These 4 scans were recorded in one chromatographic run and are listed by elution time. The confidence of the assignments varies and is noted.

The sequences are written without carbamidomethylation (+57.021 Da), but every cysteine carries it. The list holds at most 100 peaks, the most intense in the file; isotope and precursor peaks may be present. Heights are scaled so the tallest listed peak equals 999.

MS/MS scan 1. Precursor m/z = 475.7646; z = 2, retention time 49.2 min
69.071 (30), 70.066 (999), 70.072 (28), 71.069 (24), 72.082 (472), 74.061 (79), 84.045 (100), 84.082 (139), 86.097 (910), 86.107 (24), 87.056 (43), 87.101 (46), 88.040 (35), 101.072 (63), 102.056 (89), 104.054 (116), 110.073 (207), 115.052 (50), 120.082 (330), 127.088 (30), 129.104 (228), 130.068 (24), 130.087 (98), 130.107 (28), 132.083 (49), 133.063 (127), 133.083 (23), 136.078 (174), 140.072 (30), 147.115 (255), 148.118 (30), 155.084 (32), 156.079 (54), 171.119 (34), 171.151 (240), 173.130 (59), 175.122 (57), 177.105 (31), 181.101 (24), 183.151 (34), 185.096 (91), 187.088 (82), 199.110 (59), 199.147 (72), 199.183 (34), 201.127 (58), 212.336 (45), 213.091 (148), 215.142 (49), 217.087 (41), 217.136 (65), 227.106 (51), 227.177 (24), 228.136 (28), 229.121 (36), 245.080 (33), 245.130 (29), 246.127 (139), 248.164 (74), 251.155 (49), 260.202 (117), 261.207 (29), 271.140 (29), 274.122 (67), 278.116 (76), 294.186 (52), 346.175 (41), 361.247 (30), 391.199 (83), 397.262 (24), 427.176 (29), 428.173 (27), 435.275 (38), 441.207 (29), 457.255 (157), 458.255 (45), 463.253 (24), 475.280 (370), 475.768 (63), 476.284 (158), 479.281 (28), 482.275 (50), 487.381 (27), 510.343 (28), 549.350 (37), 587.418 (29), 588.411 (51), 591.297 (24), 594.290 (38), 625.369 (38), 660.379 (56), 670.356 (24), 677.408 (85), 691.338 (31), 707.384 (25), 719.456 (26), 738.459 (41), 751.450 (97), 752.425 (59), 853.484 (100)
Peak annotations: 147.115 (y1 +K) | 294.186 (y2 +F) | 549.350 (y5 +AAI) | 677.408 (y6 +Q) | 274.122 (b2 +SW) | 129.104 (y1-H2O) | 130.087 (y1-NH3) | 660.379 (y6-NH3) | 246.127 (a2) | 475.768 (precursor²⁺) | 84.045 (Q-NH3 immonium) | 84.082 (K-NH3 immonium) | 86.097 (L/I immonium) | 101.072 (Q immonium) | 120.082 (F immonium) | 87.101 (L/I immonium+i) | 130.107 (y1-H2O+i) | 148.118 (y1+i)
Top candidate: SWQAAIFK
Probability correct: 70%
Alternatives: something unlisted (30%)

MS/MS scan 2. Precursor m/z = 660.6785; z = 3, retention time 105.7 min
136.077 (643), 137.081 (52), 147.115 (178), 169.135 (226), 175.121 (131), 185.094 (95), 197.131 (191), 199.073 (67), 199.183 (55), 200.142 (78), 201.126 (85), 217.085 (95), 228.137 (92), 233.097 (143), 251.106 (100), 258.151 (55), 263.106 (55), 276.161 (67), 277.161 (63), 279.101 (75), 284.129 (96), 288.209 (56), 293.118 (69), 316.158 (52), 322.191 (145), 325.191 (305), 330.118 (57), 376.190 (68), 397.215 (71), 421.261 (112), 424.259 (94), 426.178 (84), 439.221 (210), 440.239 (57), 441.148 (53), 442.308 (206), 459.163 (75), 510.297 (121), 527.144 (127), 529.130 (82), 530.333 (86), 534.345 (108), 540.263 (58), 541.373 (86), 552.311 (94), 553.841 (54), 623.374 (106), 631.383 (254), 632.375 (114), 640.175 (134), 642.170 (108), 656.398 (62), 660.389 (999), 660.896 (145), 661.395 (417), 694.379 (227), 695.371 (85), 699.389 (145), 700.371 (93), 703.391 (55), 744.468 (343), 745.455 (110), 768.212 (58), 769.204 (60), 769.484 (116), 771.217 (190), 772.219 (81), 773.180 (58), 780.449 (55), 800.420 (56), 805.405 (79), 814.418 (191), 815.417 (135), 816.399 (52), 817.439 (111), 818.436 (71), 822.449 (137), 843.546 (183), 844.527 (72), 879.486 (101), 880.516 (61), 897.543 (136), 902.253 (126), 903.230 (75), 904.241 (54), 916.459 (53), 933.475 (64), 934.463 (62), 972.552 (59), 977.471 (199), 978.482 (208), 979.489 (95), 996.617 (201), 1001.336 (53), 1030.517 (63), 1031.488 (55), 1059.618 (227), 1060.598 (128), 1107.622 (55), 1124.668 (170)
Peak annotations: 175.121 (y1 +R) | 322.191 (y2 +F) | 421.261 (y3 +V) | 534.345 (y4 +L) | 694.379 (y5 +C) | 397.215 (b4) | 510.297 (b5 +I) | 1030.517 (b9) | 805.405 (y6-NH3) | 933.475 (y7-NH3) | 136.077 (Y immonium) | 137.081 (Y immonium+i)
Top candidate: LPADILYEDQQCLVFR
Probability correct: 99%
Modifications: only the fixed ones | Elemental formula: C89H138N22O27S | Precursor error: +15.9 ppm | Explained intensity: 15% | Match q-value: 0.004

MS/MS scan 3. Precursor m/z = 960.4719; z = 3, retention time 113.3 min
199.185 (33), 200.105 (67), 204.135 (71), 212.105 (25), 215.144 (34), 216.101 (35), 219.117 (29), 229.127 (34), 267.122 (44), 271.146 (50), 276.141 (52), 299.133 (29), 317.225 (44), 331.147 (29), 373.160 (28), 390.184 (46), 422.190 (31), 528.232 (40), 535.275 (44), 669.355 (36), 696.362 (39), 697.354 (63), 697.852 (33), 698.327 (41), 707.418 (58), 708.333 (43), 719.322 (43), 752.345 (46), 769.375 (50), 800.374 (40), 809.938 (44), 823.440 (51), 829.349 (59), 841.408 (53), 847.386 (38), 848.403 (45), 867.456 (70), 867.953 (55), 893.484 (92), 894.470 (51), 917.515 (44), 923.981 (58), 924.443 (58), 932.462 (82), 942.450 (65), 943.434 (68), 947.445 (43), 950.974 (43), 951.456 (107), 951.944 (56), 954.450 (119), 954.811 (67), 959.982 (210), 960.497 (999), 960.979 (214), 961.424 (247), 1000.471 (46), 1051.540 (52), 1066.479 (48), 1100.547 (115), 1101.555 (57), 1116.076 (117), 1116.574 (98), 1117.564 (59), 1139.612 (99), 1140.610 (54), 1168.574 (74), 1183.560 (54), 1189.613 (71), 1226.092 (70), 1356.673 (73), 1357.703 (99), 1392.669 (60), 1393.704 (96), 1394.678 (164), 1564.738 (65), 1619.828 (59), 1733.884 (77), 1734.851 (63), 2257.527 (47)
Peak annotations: 204.135 (y2 +GK) | 317.225 (y3 +L) | 707.418 (y7) | 893.484 (y8 +W) | 1139.612 (y10 +FV) | 809.938 (y15²⁺) | 1733.884 (y16 +N[Deamidated]) | 867.456 (y16²⁺) | 923.981 (y17²⁺ +L) | 1117.564 (y21²⁺) | 200.105 (b2 +QA) | 271.146 (b3 +A) | 954.450 (precursor-H2O³⁺) | 867.953 (y16²⁺+i) | 1140.610 (y10+i)
Top candidate: QAACGGTGCAVLN[Deamidated]GEGHVFVWGYGILGK
Probability correct: 70%
Alternatives: something unlisted (30%)

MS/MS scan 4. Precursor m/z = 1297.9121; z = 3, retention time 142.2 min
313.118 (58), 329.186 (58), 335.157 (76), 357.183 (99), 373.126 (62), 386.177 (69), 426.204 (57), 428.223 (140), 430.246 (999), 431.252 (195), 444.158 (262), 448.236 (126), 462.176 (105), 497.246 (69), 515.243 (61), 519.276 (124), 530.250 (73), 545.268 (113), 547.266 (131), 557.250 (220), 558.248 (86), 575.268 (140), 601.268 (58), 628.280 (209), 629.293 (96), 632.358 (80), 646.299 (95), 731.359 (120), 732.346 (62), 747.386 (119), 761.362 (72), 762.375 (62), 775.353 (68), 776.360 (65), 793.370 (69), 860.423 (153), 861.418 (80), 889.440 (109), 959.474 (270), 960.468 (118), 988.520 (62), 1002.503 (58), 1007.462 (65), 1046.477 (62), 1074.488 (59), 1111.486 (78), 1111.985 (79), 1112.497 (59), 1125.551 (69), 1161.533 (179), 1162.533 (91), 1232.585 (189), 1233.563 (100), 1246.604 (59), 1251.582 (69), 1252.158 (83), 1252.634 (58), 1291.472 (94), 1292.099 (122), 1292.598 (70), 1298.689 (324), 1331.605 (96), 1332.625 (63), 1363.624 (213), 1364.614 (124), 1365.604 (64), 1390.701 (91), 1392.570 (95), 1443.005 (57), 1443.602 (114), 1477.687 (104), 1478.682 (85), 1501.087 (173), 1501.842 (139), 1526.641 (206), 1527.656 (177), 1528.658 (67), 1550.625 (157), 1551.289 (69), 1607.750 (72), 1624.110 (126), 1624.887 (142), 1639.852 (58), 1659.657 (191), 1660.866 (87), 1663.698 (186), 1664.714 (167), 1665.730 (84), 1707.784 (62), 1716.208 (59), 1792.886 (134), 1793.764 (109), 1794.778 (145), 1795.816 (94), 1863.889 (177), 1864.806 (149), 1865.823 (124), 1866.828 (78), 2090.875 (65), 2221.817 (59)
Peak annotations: 430.246 (y4) | 545.268 (y5 +D) | 731.359 (y6 +W) | 959.474 (y8 +VE) | 1074.488 (y9 +D) | 1161.533 (y10 +S) | 1232.585 (y11 +A) | 1363.624 (y12 +M) | 1526.641 (y13 +Y) | 1663.698 (y14 +H) | 1111.486 (y19²⁺) | 1392.570 (y24²⁺) | 462.176 (b5) | 646.299 (b7 +LA) | 793.370 (b8 +F) | 1007.462 (b10 +VD) | 373.126 (b4-H2O) | 444.158 (b5-H2O) | 557.250 (b6-H2O) | 628.280 (b7-H2O) | 775.353 (b8-H2O) | 431.252 (y4+i) | 558.248 (b6-H2O+i) | 776.360 (b8-H2O+i) | 1111.985 (y19²⁺+i) | 1162.533 (y10+i) | 1527.656 (y13+i) | 1528.658 (y13+2i) | 1664.714 (y14+i) | 1665.730 (y14+2i)
Top candidate: SMN[Deamidated]GALAFVDTSDCTVMNIAEHYMASDVEWDPTGR
Probability correct: 85%
Alternatives: something unlisted (15%)
Modifications: deamidation on N3 | Elemental formula: C164H247N43O59S4 | Precursor error: +15.7 ppm | Explained intensity: 42% | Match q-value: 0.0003

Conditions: Taxon: Homo sapiens. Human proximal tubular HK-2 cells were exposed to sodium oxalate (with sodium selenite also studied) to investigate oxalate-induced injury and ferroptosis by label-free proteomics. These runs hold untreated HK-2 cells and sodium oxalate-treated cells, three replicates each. Recorded for this sample: strain: HK-2; material: cells; treatment: sodium oxalate. Protein cleavage by trypsin. Tandem mass spectra were obtained on Q Exactive by means of HCD fragmentation.